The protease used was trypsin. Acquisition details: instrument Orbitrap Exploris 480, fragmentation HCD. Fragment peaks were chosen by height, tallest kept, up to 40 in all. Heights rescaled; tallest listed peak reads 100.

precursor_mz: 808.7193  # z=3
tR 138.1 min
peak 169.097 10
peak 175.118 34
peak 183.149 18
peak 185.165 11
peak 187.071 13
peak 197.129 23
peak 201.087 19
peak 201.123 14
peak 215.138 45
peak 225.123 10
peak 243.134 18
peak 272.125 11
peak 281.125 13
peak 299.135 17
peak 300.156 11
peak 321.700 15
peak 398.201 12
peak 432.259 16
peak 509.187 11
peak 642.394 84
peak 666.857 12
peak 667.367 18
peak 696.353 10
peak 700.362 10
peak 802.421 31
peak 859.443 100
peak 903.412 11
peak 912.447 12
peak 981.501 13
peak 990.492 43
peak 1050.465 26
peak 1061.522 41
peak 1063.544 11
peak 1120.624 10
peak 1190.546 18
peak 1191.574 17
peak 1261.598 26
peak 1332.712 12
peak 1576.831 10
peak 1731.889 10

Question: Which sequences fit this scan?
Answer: EIEGLSYEEIAEAMGC(cam)PIGTVR (0.99)

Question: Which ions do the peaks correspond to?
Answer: 175.12 = y(1) +R | 432.26 = y(4) +GTV | 642.39 = y(6) +PI | 321.70 = y(6)(2+) | 802.42 = y(7) +C(cam) | 859.44 = y(8) +G | 990.49 = y(9) +M | 1061.52 = y(10) +A | 1190.55 = y(11) +E | 1261.60 = y(12) +A | 243.13 = b(2) +EI | 1050.47 = b(9) | 225.12 = b(2)-18 | 903.41 = b(8)-18 | 215.14 = a(2) | 187.07 = internal-EG | 201.09 = internal-AE | 201.12 = internal-LS | 272.13 = internal-AEA | 300.16 = internal-IEG | 509.19 = internal-SYEE